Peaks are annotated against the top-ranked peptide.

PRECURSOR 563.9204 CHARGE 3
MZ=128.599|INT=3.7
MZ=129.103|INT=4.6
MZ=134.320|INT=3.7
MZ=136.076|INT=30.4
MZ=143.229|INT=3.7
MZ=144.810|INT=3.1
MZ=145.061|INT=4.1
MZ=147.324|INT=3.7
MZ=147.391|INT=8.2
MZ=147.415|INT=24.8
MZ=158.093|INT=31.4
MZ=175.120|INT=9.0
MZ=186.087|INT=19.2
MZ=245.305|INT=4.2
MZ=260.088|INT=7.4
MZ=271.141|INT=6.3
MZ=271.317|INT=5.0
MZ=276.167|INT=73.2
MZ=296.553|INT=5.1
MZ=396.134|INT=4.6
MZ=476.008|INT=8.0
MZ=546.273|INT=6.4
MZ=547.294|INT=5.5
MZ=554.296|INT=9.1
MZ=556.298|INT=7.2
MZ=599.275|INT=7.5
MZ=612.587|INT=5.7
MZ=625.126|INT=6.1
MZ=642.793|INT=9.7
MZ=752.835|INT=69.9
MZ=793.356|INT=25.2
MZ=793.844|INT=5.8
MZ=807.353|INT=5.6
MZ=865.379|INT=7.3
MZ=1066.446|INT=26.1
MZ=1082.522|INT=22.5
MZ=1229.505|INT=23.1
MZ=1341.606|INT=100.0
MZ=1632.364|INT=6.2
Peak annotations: 175.120 y1 +R, 276.167 y2 +T, 547.294 y4 +RD, 1082.522 y9, 599.275 y10 2+ +D, 642.793 y11 2+ +S, 1341.606 y12 +G, 752.835 y13 2+ +Y, 186.087 b2 +NA, 865.379 y7-NH3, 158.093 a2, 145.061 int. GS, 260.088 int. GSD, 136.076 immonium Y
Interpretation: NAYGSDSIYGDRDTR
ID confidence: near certain
Modified residues: none | Calculated mass: 1688.7390 Da | Precursor mass error: +0.2 ppm | Bond coverage: 8 of 14 | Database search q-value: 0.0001 | Source protein: Zyxin (LOC113505824, A0A7E5WVZ7) | Location: 121-135 | Protein's organism: Trichoplusia ni | Neutral mass: 1688.739 Da | Order taken from the database: N1-A2, S7-D11, R12-D13

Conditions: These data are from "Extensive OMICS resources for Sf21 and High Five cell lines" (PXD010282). Organisms in this study: Spodoptera frugiperda and Trichoplusia ni. The enzyme used for digestion was trypsin. Multiply charged fragments may be listed at their singly charged m/z, since the data were charge-deconvoluted.